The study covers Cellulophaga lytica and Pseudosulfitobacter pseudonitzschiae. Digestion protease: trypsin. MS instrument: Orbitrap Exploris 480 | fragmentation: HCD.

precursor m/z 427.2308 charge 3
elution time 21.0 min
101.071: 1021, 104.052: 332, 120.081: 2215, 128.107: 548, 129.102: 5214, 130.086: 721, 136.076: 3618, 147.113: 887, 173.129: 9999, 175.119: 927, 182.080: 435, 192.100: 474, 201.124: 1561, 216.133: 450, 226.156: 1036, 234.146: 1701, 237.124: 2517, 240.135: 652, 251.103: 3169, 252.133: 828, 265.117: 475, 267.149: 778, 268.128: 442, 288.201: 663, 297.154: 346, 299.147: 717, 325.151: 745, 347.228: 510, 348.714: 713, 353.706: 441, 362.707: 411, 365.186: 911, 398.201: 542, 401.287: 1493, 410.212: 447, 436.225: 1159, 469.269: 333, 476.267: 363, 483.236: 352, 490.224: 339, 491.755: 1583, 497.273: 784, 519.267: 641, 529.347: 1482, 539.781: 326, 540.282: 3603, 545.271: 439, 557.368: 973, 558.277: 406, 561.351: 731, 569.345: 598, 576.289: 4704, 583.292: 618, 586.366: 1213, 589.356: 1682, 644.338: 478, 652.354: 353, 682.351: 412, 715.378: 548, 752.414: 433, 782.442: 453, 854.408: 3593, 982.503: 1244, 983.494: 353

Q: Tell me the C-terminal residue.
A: K (lysine).

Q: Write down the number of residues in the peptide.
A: It contains 12 residues.

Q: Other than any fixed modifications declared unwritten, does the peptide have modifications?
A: No.

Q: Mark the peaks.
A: a2 (173.129) | y1-18 (129.102) | y10^2+ (540.282) | y8 (854.408) | immonium F (120.081) | y2 (234.146) | y9^2+ (491.755) | b2 (201.124) | y9 (982.503) | y4 (436.225) | internal PK (226.156) | y3 (365.186) | y1 (147.113) | internal PKGDV (497.273) | y1-17 (130.086) | y5 (583.292) | internal PKGD (398.201) | internal PKGDVF (644.338) | y2-18 (216.133) | b11-18^2+ (558.277) | immonium M (104.052)

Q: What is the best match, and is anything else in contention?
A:
* TVPKGDVFAMSK: 0.99